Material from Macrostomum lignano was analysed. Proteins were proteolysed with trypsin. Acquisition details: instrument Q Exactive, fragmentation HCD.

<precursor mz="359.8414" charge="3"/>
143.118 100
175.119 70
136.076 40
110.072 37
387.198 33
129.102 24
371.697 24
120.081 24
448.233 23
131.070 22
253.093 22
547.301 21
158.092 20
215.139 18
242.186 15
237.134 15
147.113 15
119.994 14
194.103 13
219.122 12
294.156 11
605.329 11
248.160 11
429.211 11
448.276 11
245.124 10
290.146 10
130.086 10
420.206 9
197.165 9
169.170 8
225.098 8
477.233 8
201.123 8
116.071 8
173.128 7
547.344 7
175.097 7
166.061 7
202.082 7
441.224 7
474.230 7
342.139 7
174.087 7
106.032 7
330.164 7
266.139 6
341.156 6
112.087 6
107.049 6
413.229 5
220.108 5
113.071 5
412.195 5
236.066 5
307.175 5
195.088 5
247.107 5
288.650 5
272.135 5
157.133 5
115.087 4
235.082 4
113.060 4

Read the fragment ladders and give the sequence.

A precursor at m/z 359.8414 with charge 3+ means a neutral mass of 1076.502 Da.

y series, C-terminal residue first, counted from water plus a proton (19.018):
y1 175.119: +156.101 = R
y2 290.146: +115.027 = D
y3 387.198: +97.052 = P
y4 474.230: +87.032 = S
Intact peptide (MH+) less the final y ion: 603.28 = a stretch that the mass alone does not identify

Take a proton (1.007) as the start and read the b series from the N-terminus:
b2 237.134: +236.127 = possibly H + V
b3 294.156: +57.022 = G
b4 441.224: +147.068 = F

The complement of y 474.230 lies 163.06 from b 441.224: Y

That gives {236.127}GFYSPDR; these steps do not settle the rest.

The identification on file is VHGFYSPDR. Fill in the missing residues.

VH weighs 236.127, for the gap of 236.127.
Peptide mass: 1076.504 Da (calculated).

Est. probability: 0.99
Peak labels: 110.072 imm. H; 112.087 imm. R-NH3; 120.081 imm. F; 136.076 imm. Y; 158.092 y1-NH3; 175.119 y1; 194.103 y3++; 219.122 b2-H2O; 237.134 b2; 272.135 y2-H2O; 290.146 y2; 294.156 b3; 387.198 y3; 413.229 a4; 441.224 b4; 474.230 y4